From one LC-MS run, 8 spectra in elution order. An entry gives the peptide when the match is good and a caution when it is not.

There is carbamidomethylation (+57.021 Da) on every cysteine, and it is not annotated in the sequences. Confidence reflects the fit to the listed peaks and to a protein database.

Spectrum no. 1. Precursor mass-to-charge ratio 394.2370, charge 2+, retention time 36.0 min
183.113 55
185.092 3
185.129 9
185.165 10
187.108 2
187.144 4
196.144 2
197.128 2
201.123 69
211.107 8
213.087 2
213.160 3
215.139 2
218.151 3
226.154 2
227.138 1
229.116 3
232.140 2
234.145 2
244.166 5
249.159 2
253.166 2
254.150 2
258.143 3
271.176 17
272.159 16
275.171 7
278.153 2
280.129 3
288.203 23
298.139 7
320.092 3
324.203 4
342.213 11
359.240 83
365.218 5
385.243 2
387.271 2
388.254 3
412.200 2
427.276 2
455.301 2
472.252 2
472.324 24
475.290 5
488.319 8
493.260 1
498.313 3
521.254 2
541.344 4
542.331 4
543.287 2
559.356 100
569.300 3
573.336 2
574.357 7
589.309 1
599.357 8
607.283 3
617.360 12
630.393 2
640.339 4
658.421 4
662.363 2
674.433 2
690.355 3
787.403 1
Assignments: y2 +IR = 288.203, y3 +A = 359.240, y4 +L = 472.324, y5 +S = 559.356, y6 +V = 658.421, b2 +EV = 229.116, y2-NH3 = 271.176, y3-NH3 = 342.213, y4-NH3 = 455.301, y5-H2O = 541.344, y5-NH3 = 542.331, b2-H2O = 211.107, b3-H2O = 298.139, a2 = 201.123, internal LA = 185.129, internal VS = 187.108, internal SLA-H2O = 254.150, internal SLA = 272.159, internal SLAI = 385.243
Potential peptides: {"EVSLAIR": 0.95}
Modified residues: none
Bond coverage: 5 of 6

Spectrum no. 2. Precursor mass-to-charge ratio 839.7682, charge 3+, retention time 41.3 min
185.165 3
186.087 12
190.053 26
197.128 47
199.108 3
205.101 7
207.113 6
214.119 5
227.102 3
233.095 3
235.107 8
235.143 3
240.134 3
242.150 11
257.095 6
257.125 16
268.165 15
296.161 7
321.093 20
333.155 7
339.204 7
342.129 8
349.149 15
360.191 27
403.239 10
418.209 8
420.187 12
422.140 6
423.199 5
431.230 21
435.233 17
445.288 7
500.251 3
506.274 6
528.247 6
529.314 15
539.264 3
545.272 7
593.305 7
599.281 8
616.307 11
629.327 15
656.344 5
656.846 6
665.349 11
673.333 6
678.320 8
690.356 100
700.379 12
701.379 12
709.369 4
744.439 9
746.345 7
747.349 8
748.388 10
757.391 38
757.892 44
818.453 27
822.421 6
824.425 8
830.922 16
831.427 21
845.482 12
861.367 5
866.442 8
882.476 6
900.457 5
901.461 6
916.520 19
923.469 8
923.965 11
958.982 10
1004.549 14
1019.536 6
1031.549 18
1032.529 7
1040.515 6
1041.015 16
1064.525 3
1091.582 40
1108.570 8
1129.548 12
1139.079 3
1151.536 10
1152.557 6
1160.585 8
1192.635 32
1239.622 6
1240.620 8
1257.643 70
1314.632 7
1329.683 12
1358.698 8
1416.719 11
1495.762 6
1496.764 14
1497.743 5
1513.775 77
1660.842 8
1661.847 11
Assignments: y3 +PYR = 435.233, y4 +A = 506.274, y5 +S = 593.305, y6 +P = 690.356, y7 +K = 818.453, y9 +SV = 1004.549, y10 +S = 1091.582, y11 +T = 1192.635, y12 +H = 1329.683, y12^2 = 665.349, y13 +S = 1416.719, y14 +P = 1513.775, y14^2 = 757.391, y15 +F = 1660.842, y15^2 = 830.922, y16^2 +A = 866.442, y17^2 +N = 923.469, y18^2 +A = 958.982, y19^2 +Y = 1040.515, b3 +AVA = 242.150, b4 +P = 339.204, y3-NH3 = 418.209, y6-NH3 = 673.333, y12-H2O^2 = 656.344, y14-NH3 = 1496.764, y14-H2O^2 = 748.388, y15-NH3^2 = 822.421, internal AN = 186.087, internal PV = 197.128, internal YA-CO = 207.113, internal YA = 235.107, internal ANA = 257.125, internal VAP = 268.165, internal NAF = 333.155, internal YAN = 349.149, internal PVY = 360.191, internal YANA = 420.187, internal PSHT = 423.199, internal APVY = 431.230, internal PVYAN = 545.272, internal PVYANA = 616.307, y12-H2O^2 13C = 656.846, y14^2 13C = 757.892, y15^2 13C = 831.427, y17^2 13C = 923.965, y15 13C = 1661.847
Potential peptides: {"AVAPVYANAFPSHTSSVKPSAPYR": 0.99}
Modified residues: none
Bond coverage: 18 of 23
Protein match: EF-hand domain-containing protein (LMXM_08_29_1170, E9ALV6)
Location: 221-244
Species: Leishmania mexicana

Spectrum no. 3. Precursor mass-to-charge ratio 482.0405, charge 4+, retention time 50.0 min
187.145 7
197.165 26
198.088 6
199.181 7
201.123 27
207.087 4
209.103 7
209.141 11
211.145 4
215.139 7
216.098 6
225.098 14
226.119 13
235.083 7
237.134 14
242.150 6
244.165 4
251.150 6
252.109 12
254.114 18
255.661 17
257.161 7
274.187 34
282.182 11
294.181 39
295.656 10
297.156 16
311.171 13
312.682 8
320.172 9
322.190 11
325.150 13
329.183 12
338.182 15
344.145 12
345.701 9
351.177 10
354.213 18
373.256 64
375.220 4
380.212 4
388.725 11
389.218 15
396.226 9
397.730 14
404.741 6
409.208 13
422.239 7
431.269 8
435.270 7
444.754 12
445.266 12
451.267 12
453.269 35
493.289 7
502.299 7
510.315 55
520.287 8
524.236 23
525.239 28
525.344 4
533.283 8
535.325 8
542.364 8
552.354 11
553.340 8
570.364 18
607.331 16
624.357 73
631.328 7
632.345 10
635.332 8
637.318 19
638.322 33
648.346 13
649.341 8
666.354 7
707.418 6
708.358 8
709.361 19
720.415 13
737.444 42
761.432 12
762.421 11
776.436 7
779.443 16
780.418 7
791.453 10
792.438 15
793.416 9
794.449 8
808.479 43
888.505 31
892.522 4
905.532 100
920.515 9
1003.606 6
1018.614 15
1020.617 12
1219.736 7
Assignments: y2 +VR = 274.187, y3 +V = 373.256, y4 +H = 510.315, y4^2 = 255.661, y5 +N = 624.357, y5^2 = 312.682, y6 +L = 737.444, y7 +A = 808.479, y7^2 = 404.741, y8 +P = 905.532, y8^2 = 453.269, y9 +L = 1018.614, b5 = 570.364, b6 +H = 707.418, b6^2 = 354.213, b7 +S = 794.449, b7^2 = 397.730, b9 +LL = 1020.617, y2-NH3 = 257.161, y4-NH3 = 493.289, y5-NH3 = 607.331, y6-NH3 = 720.415, y7-NH3 = 791.453, y7-NH3^2 = 396.226, y8-NH3 = 888.505, y8-NH3^2 = 444.754, b5-H2O = 552.354, b5-NH3 = 553.340, b6-NH3^2 = 345.701, b7-H2O = 776.436, b7-H2O^2 = 388.725, b7-NH3^2 = 389.218, b8-H2O^2 = 445.266, b9-NH3^2 = 502.299, a5 = 542.364, internal QS-H2O = 198.088, internal SI = 201.123, internal HS-H2O = 207.087, internal HV-CO = 209.141, internal LP = 211.145, internal QS = 216.098, internal HS = 225.098, internal HV = 237.134, internal IQ = 242.150, internal IH = 251.150, internal NH = 252.109, internal LPA = 282.182, internal IQS-H2O = 311.171, internal SIH-H2O = 320.172, internal IQS = 329.183, internal SIH = 338.182, internal NHV = 351.177, internal IHSL = 451.267, internal PALNH = 533.283
Potential peptides: {"KIQSIHSLLPALNHVVR": 0.99}
Modified residues: none
Bond coverage: 11 of 16
Protein match: Chaperonin HSP60, mitochondrial (LMXM_36_2030, E9ASX8)
Location: 233-249
Species: Leishmania mexicana

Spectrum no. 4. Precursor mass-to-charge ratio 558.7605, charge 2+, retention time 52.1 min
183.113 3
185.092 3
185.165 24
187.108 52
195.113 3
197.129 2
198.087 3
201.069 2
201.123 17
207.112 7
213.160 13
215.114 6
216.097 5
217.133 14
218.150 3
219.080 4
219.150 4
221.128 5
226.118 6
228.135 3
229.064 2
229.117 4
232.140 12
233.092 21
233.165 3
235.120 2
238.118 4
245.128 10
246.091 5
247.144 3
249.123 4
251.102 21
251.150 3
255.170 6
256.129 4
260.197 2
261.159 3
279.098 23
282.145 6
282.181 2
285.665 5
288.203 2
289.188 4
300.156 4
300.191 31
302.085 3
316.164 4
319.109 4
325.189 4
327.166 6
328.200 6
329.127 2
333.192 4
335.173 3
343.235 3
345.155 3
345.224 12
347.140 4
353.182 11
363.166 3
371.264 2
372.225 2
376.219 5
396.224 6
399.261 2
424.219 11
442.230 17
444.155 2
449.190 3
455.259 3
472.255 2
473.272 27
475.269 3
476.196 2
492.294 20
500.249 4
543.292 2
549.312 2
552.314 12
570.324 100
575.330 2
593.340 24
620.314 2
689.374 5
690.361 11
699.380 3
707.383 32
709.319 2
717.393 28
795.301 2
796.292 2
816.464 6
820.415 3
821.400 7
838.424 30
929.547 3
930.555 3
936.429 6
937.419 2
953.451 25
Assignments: y2 +GR = 232.140, y3 +L = 345.224, y4 +F = 492.294, y5 +T = 593.340, y6 +N = 707.383, y7 +M = 838.424, y8 +D = 953.451, b2 +YD = 279.098, y2-NH3 = 215.114, y3-NH3 = 328.200, y4-NH3 = 475.269, y5-H2O = 575.330, y6-H2O = 689.374, y6-NH3 = 690.361, y7-H2O = 820.415, y7-NH3 = 821.400, y8-NH3 = 936.429, a2 = 251.102, internal MNT-H2O = 329.127, internal NTF-H2O = 345.155, internal MNT = 347.140, internal NTF = 363.166
Potential peptides: {"YDMNTFLGR": 0.99}
Modified residues: none
Bond coverage: 7 of 8
Protein match: Sidoreflexin (LMXM_01_0570, E9AJE4)
Location: 13-21
Species: Leishmania mexicana

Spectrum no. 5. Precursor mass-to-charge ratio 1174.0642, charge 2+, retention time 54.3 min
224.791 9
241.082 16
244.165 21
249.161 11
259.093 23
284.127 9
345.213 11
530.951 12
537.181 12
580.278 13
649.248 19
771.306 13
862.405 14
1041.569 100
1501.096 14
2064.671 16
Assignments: none
Potential peptides: unidentified

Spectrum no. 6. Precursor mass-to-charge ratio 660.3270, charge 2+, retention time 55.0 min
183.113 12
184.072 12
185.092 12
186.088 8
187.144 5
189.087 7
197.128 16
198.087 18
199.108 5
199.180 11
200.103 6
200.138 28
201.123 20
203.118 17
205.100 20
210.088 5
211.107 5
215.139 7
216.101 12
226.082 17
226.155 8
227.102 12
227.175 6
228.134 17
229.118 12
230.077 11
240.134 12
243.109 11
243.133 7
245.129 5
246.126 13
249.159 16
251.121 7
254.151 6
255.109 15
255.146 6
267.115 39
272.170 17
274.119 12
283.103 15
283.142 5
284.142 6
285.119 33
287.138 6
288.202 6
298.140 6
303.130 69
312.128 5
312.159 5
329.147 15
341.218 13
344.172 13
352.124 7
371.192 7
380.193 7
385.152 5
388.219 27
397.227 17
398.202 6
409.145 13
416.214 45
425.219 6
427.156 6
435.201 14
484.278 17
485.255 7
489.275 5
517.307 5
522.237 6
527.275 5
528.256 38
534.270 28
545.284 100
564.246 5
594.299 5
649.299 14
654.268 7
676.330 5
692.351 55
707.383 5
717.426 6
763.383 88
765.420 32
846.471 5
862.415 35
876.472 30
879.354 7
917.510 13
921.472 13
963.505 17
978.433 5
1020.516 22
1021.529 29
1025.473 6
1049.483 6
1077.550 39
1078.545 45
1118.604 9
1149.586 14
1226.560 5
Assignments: y4 = 545.284, y5 +F = 692.351, y6 +A = 763.383, y7 +L = 876.472, y8 +S = 963.505, y10 +GG = 1077.550, b3 +GNA = 243.109, y2-NH3 = 344.172, y4-H2O = 527.275, y4-NH3 = 528.256, b3-NH3 = 226.082, b4-NH3 = 283.103, b6-NH3 = 427.156, internal AGG = 186.088, y10 13C = 1078.545
Potential peptides: {"GNAGGSLAFPSWR": 0.99}
Modified residues: none
Bond coverage: 6 of 12
Protein match: Calpain (LMXM_21_0120, E9AUX8)
Location: 1339-1351
Species: Leishmania mexicana
Probable co-eluting peptide: MASLAETVTAAVR, charge 2, m/z 660.35; its peaks: y5 = 517.307, y7 = 717.426, y8 = 846.471, y9 = 917.510

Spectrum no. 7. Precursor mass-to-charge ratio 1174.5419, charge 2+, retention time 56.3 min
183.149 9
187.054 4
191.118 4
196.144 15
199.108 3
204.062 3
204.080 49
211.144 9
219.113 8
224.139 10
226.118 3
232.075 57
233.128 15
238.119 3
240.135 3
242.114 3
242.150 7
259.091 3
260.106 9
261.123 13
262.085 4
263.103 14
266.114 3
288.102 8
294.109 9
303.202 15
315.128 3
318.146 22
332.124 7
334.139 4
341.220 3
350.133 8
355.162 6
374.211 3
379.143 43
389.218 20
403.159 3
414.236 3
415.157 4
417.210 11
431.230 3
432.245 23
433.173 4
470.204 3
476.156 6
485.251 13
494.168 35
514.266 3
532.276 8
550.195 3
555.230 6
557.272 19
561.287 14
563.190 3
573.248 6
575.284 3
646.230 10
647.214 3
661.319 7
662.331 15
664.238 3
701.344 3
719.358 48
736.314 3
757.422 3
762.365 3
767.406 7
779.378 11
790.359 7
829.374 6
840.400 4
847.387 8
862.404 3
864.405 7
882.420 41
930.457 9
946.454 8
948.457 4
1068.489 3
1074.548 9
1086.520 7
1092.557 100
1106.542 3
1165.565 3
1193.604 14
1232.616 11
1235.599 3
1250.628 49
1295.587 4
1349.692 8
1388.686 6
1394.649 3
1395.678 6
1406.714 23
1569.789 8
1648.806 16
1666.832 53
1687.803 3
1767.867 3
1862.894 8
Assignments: y3 +GVK = 303.202, y4 +E = 432.245, y5 +E = 561.287, y6 +T = 662.331, y7 +G = 719.358, y8 +Y = 882.420, y10 +PL = 1092.557, y11 +T = 1193.604, y12 +G = 1250.628, y13 +V = 1349.692, y14 +G = 1406.714, y15 +Y = 1569.789, y16 +P = 1666.832, y17 +T = 1767.867, b2 +CA = 232.075, b3 +F = 379.143, b4 +D = 494.168, y4-H2O = 414.236, y7-H2O = 701.344, y8-H2O = 864.405, y10-H2O = 1074.548, y12-H2O = 1232.616, y16-H2O = 1648.806, b4-H2O = 476.156, b5-H2O = 563.190, b6-H2O = 664.238, a2 = 204.080, internal PL-CO = 183.149, internal AF-CO = 191.118, internal TP = 199.108, internal PL = 211.144, internal AF = 219.113, internal PY-CO = 233.128, internal EE = 259.091, internal PY = 261.123, internal FD = 263.103, internal PYG = 318.146, internal FDS-H2O = 332.124, internal AFD = 334.139, internal FDS = 350.133, internal PYGV = 417.210, internal PLYG = 431.230, internal PLYGT = 532.276, internal PYGVGT = 575.284, internal PLYGTE = 661.319
Potential peptides: {"CAFDSTPYGVGTPLYGTEEGVK": 0.99}
Modified residues: only the fixed ones
Bond coverage: 17 of 21
Protein match: Mitochondrial processing peptidase, beta subunit,putative,metallo-peptidase, Clan ME, Family M16 (LMXM_34_1380, E9B617)
Location: 177-198
Species: Leishmania mexicana

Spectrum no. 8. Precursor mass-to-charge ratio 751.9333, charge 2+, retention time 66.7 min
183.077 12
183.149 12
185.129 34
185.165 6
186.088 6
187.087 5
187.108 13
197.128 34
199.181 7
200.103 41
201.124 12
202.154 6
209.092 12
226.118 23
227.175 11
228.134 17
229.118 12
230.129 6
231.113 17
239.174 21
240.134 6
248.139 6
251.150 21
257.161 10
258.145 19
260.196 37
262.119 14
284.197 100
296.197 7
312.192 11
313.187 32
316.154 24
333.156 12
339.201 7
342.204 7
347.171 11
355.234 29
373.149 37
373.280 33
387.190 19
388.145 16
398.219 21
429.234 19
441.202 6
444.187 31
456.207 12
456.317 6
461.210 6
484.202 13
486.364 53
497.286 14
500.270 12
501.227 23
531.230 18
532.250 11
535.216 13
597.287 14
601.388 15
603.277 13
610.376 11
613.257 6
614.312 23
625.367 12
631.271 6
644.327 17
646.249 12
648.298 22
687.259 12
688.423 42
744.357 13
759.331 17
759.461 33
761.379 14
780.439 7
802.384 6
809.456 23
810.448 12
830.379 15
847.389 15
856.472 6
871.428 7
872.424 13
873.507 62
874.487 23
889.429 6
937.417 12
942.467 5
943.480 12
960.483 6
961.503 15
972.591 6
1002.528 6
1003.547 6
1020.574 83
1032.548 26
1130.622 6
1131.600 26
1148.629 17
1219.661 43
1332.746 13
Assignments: y2 +IK = 260.196, y3 +L = 373.280, y4 +L = 486.364, y5 +D = 601.388, y6 +S = 688.423, y7 +A = 759.461, y8 +N = 873.507, y9 +F = 1020.574, y10 +Q = 1148.629, y11 +A = 1219.661, y12 +I = 1332.746, b3 +AVI = 284.197, b4 +A = 355.234, y8-NH3 = 856.472, y9-NH3 = 1003.547, y10-H2O = 1130.622, y10-NH3 = 1131.600, internal IAQ = 313.187, internal FNA = 333.156, internal DLL = 342.204, internal AQF = 347.171, internal ASDL = 387.190, internal NASD = 388.145, internal SDLL = 429.234
Potential peptides: {"AVIAQFNASDLLIK": 0.99}
Modified residues: none
Bond coverage: 11 of 13
Protein match: Prohibitin (LMXM_34_0070, E9B5P5)
Location: 141-154
Species: Leishmania mexicana

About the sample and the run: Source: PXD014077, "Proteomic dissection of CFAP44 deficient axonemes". The material is from Leishmania mexicana MHOM/GT/2001/U1103. Recorded for this sample: strain: MHOM/GT/2001/U1103 Cas9 T7; material: flagellar skeletons (axonemes) of promastigotes; genotype: parental (Cas9 T7); extract: detergent- and salt-insoluble flagellar skeleton fraction. Proteins were digested with trypsin. Measured on Q Exactive (HCD).